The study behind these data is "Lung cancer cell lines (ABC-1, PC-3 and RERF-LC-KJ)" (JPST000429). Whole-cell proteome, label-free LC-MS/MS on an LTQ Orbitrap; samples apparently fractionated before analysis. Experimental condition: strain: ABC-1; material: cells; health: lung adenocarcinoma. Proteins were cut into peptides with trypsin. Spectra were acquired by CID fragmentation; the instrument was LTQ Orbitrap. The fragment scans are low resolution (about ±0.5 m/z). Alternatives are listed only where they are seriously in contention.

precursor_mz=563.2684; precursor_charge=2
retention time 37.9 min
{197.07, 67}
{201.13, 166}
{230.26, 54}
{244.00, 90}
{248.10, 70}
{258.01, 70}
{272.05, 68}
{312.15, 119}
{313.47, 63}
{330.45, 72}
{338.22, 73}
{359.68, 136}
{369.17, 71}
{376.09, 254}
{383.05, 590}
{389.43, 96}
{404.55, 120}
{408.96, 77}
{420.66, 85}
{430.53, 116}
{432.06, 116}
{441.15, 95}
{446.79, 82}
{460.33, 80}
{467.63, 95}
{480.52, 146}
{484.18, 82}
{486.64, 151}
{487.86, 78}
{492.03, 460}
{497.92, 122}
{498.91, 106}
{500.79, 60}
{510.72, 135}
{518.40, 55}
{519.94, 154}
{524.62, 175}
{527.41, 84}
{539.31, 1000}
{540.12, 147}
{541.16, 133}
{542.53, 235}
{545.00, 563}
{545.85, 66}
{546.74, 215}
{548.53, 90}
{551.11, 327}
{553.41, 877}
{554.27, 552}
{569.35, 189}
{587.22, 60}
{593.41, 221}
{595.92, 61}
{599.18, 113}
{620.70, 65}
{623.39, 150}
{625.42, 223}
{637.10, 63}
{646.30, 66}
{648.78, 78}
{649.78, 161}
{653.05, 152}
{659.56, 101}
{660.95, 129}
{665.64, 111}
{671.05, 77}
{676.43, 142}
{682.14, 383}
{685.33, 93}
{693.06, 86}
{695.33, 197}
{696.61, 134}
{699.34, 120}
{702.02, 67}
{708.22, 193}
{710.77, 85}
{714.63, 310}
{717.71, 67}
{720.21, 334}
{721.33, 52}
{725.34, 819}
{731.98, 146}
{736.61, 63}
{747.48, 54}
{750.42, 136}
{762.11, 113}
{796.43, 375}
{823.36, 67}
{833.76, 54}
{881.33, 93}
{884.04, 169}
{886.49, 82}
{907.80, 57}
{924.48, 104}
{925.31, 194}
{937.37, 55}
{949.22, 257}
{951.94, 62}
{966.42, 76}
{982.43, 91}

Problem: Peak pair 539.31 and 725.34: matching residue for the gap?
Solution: Observed 186.03, residue mass 186.08, matched to tryptophan (W).

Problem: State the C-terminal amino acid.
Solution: Residue: lysine (K).

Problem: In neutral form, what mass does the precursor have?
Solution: With 1.00728 as the proton mass, (m/z − 1.00728) × 2 = 1124.522 Da.

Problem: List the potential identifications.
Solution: EAEAWYQTK, 99%

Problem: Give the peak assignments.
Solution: {"b2": 201.13, "y2": 248.10, "b3-H2O": 312.15, "y3": 376.09, "y4": 539.31, "y4 isotope": 540.12, "b5": 587.22, "y5": 725.34, "y6": 796.43, "y7": 925.31}

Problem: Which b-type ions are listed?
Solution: b2 and b5.

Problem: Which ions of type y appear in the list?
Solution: y2, y3, y4, y5, y6 and y7.

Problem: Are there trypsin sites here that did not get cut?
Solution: Zero missed sites.

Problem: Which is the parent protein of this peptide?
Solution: Keratin, type II cytoskeletal 79 (KRT79, Q5XKE5), residues 332 to 340 (shared; other genes: 1).